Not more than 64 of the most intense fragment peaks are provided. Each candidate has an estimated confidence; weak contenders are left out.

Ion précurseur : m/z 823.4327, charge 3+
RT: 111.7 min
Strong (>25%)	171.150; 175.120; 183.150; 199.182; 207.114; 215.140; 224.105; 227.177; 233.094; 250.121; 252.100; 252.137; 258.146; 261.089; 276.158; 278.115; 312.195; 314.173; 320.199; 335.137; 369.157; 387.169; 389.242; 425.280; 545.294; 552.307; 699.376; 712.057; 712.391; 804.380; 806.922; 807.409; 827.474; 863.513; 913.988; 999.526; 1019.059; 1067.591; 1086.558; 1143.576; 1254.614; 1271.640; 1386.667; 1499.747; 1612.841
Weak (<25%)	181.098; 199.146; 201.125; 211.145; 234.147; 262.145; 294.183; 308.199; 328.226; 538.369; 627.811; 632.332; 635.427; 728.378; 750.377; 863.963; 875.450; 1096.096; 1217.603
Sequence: YNGPPLTLLLDQGSGDKFYLEK (prob. 99%)
Monoisotopic mass: 2467.2635 Da; Mass error: +5.2 ppm; Organism: Bombyx mori; Observed mass: 2467.276 Da; Order taken from the database: Y1-N2, P5-L6, T7-L8, G15-D16, E21-K22
Peak labels: 183.150 (int PL-CO), 199.182 (int LL-CO), 211.145 (int PL), 215.140 (int LT), 227.177 (int LL), 250.121 (a2), 252.137 (int GPP), 258.146 (y2-H2O), 261.089 (b2-NH3), 276.158 (y2), 278.115 (b2), 294.183 (int PLT-H2O), 308.199 (int PPL), 312.195 (int PLT), 328.226 (int LTL), 335.137 (b3), 389.242 (y3), 425.280 (int PLTL), 538.369 (int PLTLL), 552.307 (y4), 627.811 (y11-NH3^2+), 699.376 (y5), 712.057 (y19^3+), 712.391 (y19^3+ isotope), 750.377 (y13^2+), 806.922 (y14^2+), 827.474 (y6), 913.988 (y16^2+), 999.526 (y8), 1019.059 (y18^2+), 1067.591 (y19^2+), 1086.558 (y9), 1096.096 (y20^2+), 1143.576 (y10), 1254.614 (y11-NH3), 1271.640 (y11), 1386.667 (y12), 1499.747 (y13), 1612.841 (y14)

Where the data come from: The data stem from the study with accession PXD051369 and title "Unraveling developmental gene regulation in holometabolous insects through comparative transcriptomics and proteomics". The sample originates from Bombyx mori. Sample conditions: material: whole animal; time: egg, freshly laid (white); stage: egg. The digestion used trypsin. Acquired on Orbitrap Exploris 480 with HCD.